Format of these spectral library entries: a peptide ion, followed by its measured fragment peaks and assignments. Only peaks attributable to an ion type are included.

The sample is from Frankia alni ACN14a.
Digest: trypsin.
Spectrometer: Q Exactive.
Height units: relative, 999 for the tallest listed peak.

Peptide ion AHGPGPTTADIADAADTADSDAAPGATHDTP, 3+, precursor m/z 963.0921
209.1032 65 b2+
217.0820 66 DT internal
253.0941 38 HD internal
258.1082 78 ADA internal
270.1085 51 TAD-H2O internal
288.1187 86 TAD internal
300.1543 36 PTT internal
354.1407 64 THD internal
373.1346 41 DAAD internal
389.1280 38 ADSD internal
453.2078 77 b10++
455.1881 52 THDT internal
464.2248 75 PGATH internal
469.2034 96 y4+
509.7504 47 b11++
570.2520 69 y5+
579.2524 216 PGATHD internal
593.7773 41 b13-H2O++
602.7831 161 b13++
618.2968 38 b7+
629.2955 51 b14-H2O++
638.3013 133 b14++
673.8198 66 b15++
680.2999 359 y7-H2O+
698.3107 67 y7+
731.3336 65 b16++
772.8541 72 b17-H2O++
777.3517 128 y8-H2O+
781.8565 106 b17++
790.3815 70 b9+
795.3628 999 y8+
808.3657 47 b18-H2O++
848.3891 44 y9-H2O+
866.3994 203 y9+
905.4097 227 b10+
937.4305 120 y10+
975.9247 44 b21++
976.4315 65 b21++ isotope
1018.4951 192 b11+
1052.4673 68 y11+
1089.5321 182 b12+
1121.4762 37 y12-H2O+
1139.4858 153 y12+
1204.5590 161 b13+
1236.5189 37 y13-H2O+
1254.5243 171 y13+
1275.5972 174 b14+
1325.5580 92 y14+
1346.6337 209 b15+
1426.6008 65 y15+
1461.6588 119 b16+
1541.6350 58 y16+
1562.7152 45 b17+
Probability correct: 0.99

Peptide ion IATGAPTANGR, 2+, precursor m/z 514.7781
74.0609 22 immonium T
86.0970 448 immonium L/I
157.1336 285 a2+
158.0926 17 y1-NH3+
159.0765 150 TG internal
173.0919 52 AT internal
175.1190 67 y1+
185.1285 294 b2+
199.1075 23 PT internal
212.1035 103 ATG-H2O internal
230.1135 155 ATG internal
286.1766 42 b3+
301.1508 172 ATGA internal
308.1639 516 y6++
315.2026 19 a4+
325.1868 47 b4-H2O+
343.1980 34 b4+
343.6815 27 y7++
346.1818 10 y3+
396.2238 81 b5-H2O+
413.7115 25 y9-H2O++
417.2191 57 y4+
449.2303 113 y10-H2O++
505.7720 37 parent-H2O++
518.2693 61 y5+
597.3055 37 y6-H2O+
598.3001 48 y6-NH3+
615.3212 999 y6+
686.3585 95 y7+
743.3796 212 y8+
844.4280 316 y9+
897.4582 19 y10-H2O+
915.4614 91 y10+
Probability correct: 0.99